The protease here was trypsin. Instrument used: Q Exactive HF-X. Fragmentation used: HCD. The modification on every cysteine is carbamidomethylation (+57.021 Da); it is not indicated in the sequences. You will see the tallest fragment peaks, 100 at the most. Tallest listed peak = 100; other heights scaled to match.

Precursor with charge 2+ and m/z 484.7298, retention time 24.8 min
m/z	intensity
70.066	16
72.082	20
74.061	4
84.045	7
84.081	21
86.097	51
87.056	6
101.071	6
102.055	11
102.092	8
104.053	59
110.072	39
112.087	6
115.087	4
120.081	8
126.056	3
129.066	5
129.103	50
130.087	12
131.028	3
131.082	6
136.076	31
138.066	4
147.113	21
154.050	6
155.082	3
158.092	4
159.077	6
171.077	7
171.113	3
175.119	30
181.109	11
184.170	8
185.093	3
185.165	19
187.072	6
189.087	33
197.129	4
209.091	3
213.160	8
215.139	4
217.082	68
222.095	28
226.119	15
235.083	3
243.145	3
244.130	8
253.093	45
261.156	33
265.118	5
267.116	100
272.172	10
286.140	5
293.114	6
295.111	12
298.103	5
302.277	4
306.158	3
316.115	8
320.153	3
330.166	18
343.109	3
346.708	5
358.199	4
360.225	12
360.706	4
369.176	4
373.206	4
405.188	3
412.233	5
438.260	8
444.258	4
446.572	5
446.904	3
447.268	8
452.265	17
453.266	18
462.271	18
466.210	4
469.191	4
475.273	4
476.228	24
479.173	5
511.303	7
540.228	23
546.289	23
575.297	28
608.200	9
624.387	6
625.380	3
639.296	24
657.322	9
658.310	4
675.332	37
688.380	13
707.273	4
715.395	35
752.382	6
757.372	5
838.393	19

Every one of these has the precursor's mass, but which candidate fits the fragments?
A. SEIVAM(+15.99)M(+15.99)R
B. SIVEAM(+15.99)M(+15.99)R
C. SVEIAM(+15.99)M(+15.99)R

Option A. Matches (b and y ions) = 8 for A, 3 for B and 3 for C.

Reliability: 99%
Assignments: y1 at 175.119, y3 at 469.191, y4 at 540.228, y5 at 639.296, y5 2+ at 320.153, y6 at 752.382, b2 at 217.082, b3 at 330.166, y1-NH3 at 158.092, y4-CH4SO at 476.228, y5-CH4SO at 575.297, y6-CH4SO at 688.380, a2 at 189.087, imm. V at 72.082, imm. E-H2O at 84.045, imm. L/I at 86.097, imm. E at 102.055, imm. M at 104.053, imm. R-NH3 at 112.087
Probably co-isolated: MYEGEVNK/2 at m/z 485.22, with y1 at 147.113, y2 at 261.156, b2 at 295.111, y3 at 360.225, y5 at 546.289, y6 at 675.332, y7 at 838.393